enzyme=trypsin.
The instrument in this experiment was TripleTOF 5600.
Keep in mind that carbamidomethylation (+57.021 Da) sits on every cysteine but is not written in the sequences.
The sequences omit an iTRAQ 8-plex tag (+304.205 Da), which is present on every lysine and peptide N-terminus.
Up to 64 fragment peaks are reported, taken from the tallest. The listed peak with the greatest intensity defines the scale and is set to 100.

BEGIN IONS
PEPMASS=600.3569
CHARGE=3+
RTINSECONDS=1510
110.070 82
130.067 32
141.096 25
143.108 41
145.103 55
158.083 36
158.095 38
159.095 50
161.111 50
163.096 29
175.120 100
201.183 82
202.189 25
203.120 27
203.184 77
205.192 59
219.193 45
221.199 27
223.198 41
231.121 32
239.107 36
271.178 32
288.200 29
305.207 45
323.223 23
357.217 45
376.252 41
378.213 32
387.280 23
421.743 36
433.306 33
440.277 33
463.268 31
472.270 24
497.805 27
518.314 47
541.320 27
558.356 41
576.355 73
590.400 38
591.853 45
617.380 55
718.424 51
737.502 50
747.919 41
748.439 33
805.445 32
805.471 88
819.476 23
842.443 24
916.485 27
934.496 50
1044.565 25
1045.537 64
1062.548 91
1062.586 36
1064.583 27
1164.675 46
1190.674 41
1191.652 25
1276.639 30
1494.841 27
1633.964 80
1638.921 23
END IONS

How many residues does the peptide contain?
10 residues.

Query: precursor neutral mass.
1798.049 Da, from (m/z − 1.00728) × 3.

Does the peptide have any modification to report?
No, none to report.

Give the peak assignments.
y1 +R 175.120, y2 +L 288.200, y4 +MV 518.314, y5 +V 617.380, y6 +T 718.424, y7 +S 805.471, y8 +E 934.496, y9 +Q 1062.548, b1 +K 737.502, b3++ +QE 497.805, b4++ +S 541.320, b5++ +T 591.853, y1-NH3 158.095, y2-NH3 271.178, y8-H2O 916.485, y9-H2O 1044.565, y9-NH3 1045.537, b5-H2O 1164.675, b8-NH3 1494.841, b8-NH3++ 747.919

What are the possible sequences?
KQESTVMVLR
Probability correct: 99%
Alternatives: none close